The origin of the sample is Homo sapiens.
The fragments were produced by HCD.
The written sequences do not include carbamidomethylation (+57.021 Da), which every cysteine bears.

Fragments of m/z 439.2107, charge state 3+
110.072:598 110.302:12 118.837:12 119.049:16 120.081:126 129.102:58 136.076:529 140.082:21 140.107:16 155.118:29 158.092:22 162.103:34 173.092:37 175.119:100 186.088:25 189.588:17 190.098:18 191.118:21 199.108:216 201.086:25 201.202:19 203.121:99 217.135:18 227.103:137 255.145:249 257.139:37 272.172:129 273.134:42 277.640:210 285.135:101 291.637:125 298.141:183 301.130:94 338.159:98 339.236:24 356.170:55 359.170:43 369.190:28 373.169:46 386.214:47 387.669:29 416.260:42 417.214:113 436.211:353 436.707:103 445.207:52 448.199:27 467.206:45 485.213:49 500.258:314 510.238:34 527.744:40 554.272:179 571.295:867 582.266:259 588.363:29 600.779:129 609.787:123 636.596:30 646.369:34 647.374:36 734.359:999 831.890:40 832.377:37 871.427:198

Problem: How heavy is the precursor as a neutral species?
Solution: 1314.610 Da, found by subtracting 1.00728 from the m/z and multiplying the difference by 3.

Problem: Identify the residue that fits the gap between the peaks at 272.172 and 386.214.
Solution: Taking the difference yields 114.042, in agreement with asparagine (N), residue mass 114.043.

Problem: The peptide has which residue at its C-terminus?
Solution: Arginine, R.

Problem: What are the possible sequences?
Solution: PEAFHYANNPR
Confidence: 99%

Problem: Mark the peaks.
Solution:
| m/z | ion |
|---|---|
| 110.07 | imm(H) |
| 120.08 | imm(F) |
| 136.08 | imm(Y) |
| 158.09 | y1-NH3 |
| 173.09 | internal-EA-CO |
| 175.12 | y1 |
| 186.09 | internal-AN |
| 199.11 | a2 |
| 201.09 | internal-EA |
| 227.10 | b2 |
| 255.15 | y2-NH3 |
| 257.14 | internal-FH-CO |
| 272.17 | y2 |
| 273.13 | internal-HY-CO |
| 277.64 | y5-NH3++ |
| 285.14 | internal-FH |
| 291.64 | b5++ |
| 298.14 | b3 |
| 301.13 | internal-HY |
| 356.17 | internal-AFH |
| 359.17 | y6-NH3++ |
| 369.19 | y3-NH3 |
| 373.17 | b6++ |
| 386.21 | y3 |
| 417.21 | a4 |
| 436.21 | y7++ |
| 445.21 | b4 |
| 448.20 | internal-FHY |
| 485.21 | internal-EAFH |
| 500.26 | y4 |
| 554.27 | y5-NH3 |
| 571.30 | y5 |
| 582.27 | b5 |
| 600.78 | y10-H2O++ |
| 609.79 | y10++ |
| 734.36 | y6 |

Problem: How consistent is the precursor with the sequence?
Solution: The computed m/z is 439.2108; the error is therefore -0.2 ppm.

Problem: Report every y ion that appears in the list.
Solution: y1, y2, y3, y4, y5, y6, y7 and y10.

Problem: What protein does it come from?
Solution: Ectonucleotide pyrophosphatase/phosphodiesterase family member 7 (ENPP7, Q6UWV6), residues 316 to 326.

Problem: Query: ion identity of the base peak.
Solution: m/z 734.359 is y6: the last 6 residues (YANNPR), charge 1+.